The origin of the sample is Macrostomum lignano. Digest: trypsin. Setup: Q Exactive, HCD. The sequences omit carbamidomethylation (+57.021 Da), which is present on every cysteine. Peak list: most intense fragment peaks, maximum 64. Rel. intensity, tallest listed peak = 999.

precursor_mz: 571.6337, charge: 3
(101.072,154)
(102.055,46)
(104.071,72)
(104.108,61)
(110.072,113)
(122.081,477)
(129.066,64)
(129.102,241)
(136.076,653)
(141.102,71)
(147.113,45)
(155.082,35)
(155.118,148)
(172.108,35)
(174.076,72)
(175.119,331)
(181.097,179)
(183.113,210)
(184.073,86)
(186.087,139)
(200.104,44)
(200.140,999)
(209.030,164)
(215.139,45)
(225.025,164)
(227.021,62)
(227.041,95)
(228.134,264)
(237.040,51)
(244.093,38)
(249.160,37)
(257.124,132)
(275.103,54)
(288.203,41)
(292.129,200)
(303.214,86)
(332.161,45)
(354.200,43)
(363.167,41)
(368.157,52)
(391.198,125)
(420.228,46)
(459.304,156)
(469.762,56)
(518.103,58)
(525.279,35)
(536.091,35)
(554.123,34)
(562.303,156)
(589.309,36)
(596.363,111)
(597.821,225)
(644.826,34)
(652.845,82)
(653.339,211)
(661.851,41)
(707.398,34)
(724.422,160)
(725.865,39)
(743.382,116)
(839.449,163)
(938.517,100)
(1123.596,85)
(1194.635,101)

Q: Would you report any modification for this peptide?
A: No.

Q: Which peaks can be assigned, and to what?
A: {"200.140": "a2", "136.076": "imm Y", "175.119": "y1", "228.134": "b2", "597.821": "y11++", "653.339": "y12-NH3++", "292.129": "internal YQ", "839.449": "y7", "724.422": "y6", "459.304": "y4", "562.303": "y10++", "101.072": "imm Q", "186.087": "internal GQ", "257.124": "internal QAG", "391.198": "b3", "743.382": "y13++", "110.072": "imm H", "596.363": "y5", "1194.635": "y11", "938.517": "y8", "303.214": "y2", "1123.596": "y10", "652.845": "y12-H2O++", "129.066": "internal AG", "469.762": "y8++", "420.228": "y7++", "200.104": "internal QA", "354.200": "y6-NH3++", "363.167": "internal YQA", "661.851": "y12++", "244.093": "internal DQ", "589.309": "y11-NH3++", "525.279": "y9-NH3++", "172.108": "internal QA-CO", "707.398": "y6-NH3"}

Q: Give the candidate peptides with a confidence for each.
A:
1) NLYQAGQVDQHGVKR (confident, 99%)

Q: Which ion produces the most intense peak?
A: The signal at m/z 200.140 corresponds to a2, namely the first 2 residues (NL), charge 1+, minus CO.

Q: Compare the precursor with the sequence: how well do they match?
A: Error in ppm: +2.2 (calculated m/z 571.6324).

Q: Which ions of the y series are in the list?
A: y1, y2, y4, y5, y6, y7, y8, y10, y11, y12 and y13.

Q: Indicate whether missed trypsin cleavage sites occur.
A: No cut occurred after K14, so the count is 1.